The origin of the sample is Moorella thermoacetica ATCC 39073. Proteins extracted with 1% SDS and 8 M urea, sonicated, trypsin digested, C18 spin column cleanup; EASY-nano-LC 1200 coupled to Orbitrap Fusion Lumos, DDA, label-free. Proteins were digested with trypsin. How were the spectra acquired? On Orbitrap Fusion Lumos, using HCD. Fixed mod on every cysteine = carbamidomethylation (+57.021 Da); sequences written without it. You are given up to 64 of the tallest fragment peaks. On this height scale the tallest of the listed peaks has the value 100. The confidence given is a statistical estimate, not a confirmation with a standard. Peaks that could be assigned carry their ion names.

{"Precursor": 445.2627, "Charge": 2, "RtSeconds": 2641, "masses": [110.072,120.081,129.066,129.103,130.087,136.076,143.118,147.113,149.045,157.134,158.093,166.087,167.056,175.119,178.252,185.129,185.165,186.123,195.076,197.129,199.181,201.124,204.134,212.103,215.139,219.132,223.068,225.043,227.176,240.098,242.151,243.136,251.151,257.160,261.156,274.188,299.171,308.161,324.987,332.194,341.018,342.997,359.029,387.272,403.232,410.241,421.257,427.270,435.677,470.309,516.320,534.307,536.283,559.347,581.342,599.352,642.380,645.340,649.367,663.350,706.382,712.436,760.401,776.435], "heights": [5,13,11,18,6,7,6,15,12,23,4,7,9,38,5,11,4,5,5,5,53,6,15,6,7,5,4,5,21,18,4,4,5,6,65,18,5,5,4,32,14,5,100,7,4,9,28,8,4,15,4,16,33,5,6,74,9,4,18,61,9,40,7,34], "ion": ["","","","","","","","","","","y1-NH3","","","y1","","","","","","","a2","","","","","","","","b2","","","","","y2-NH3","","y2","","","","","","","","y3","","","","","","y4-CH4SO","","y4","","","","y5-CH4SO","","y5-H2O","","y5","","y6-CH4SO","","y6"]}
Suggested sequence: ILEM[+15.9949]LVR
Certainty: 99%
PTMs: oxidation on M4; Theoretical neutral mass: 888.5103 Da; Mass error: +0.6 ppm; Share of listed intensity explained: 39%; Bond coverage: 6 of 6; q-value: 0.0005; Measured neutral mass: 888.511 Da; Order taken from the database: none